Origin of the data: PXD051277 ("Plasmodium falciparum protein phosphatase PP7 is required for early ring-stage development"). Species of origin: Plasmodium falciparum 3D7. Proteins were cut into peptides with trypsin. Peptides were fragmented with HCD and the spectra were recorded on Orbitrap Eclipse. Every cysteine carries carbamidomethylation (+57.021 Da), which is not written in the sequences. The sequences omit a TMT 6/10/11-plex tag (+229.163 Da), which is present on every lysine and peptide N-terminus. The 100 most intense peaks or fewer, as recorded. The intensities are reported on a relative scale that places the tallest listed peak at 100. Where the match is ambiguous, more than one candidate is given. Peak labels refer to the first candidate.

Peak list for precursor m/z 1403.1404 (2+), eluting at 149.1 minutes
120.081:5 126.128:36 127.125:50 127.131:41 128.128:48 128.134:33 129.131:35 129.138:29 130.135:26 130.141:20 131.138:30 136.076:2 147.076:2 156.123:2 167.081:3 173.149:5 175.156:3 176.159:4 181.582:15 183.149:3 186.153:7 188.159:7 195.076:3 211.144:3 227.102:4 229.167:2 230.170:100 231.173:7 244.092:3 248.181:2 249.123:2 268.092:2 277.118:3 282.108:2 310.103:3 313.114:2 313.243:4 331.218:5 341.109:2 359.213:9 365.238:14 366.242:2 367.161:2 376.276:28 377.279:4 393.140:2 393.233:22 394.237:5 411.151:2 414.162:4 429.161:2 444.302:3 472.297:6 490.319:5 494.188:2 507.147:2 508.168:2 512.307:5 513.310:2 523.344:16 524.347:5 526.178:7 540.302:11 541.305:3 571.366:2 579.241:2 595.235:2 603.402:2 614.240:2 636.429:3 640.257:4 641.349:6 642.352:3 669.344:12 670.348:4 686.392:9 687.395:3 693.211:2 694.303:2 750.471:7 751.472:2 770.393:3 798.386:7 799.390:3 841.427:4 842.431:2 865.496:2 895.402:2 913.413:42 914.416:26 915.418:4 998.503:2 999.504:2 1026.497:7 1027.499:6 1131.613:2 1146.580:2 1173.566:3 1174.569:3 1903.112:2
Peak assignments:
ion	m/z
y1	376.276
y2	523.344
y3	636.429
y4	750.471
y5	865.496
b1	393.233
b2	540.302
b3	669.344
b4	798.386
b5	913.413
b6	1026.497
b7	1173.566
b5-H2O	895.402
a1	365.238
a2	512.307
a3	641.349
a4	770.393
a6	998.503
imm(F)	120.081
imm(Y)	136.076
intact tag	230.170
tag reporter	126.128
tag reporter	127.125
tag reporter	127.131
tag reporter	128.128
tag reporter	128.134
tag reporter	129.131
tag reporter	129.138
tag reporter	130.135
tag reporter	130.141
tag reporter	131.138
intact tag M+1	231.173
a1 M+1	366.242
y1 M+1	377.279
b1 M+1	394.237
a2 M+1	513.310
y2 M+1	524.347
b2 M+1	541.305
a3 M+1	642.352
b3 M+1	670.348
y4 M+1	751.472
b4 M+1	799.390
b5 M+1	914.416
b5 M+2	915.418
a6 M+1	999.504
b6 M+1	1027.499
b7 M+1	1174.569
First choice: YFEEDIFENNS[Phospho]NEDNIFK
Chance of being right: 99%
Mods: phosphorylation on S11; Calculated monoisotopic mass: 2804.2624 Da; Matched intensity: 80%; Bond coverage: 12 of 17; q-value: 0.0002; Precursor neutral mass: 2804.266 Da; Order not shown by the fragments: E8-E13